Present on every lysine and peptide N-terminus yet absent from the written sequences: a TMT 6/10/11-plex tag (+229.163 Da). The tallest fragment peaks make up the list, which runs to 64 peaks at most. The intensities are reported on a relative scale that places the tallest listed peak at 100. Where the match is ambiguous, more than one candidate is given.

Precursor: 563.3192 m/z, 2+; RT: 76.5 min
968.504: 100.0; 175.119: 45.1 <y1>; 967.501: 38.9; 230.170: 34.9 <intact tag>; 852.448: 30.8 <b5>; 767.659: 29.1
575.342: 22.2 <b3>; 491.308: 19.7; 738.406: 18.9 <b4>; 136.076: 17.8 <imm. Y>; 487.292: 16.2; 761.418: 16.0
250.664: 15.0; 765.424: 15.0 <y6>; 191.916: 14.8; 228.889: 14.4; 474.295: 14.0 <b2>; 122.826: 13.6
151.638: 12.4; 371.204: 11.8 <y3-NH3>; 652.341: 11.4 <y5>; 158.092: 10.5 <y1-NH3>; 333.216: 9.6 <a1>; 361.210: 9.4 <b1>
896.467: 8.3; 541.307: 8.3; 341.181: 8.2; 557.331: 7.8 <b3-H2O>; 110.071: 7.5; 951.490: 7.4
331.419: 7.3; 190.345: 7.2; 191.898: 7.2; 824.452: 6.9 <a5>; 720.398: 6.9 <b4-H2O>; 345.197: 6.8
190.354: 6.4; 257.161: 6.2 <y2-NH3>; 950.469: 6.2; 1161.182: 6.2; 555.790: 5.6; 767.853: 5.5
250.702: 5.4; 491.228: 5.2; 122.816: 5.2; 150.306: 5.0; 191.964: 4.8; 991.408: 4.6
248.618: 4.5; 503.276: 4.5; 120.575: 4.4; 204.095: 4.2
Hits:
1. MLTYNVR (very high)
Calculated monoisotopic mass: 1124.6215 Da
Precursor mass error: +2.1 ppm
Intensity explained: 39%
Taxon: Lacticaseibacillus rhamnosus

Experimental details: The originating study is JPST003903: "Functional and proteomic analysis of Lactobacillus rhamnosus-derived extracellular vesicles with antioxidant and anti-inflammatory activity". In terms of species, the sample is from Lacticaseibacillus rhamnosus. Experimental condition: strain: BS-Pro-8 (KCTC 15876BP); material: bacterial vesicles (extracellular vesicles and cell-derived vesicles, pooled); method: TMT 6-plex, nano-LC C18, Orbitrap Exploris 480; tmt channels: extracellular vesicles and cell-derived vesicles. Cleavage enzyme: trypsin. The fragmentation method was HCD.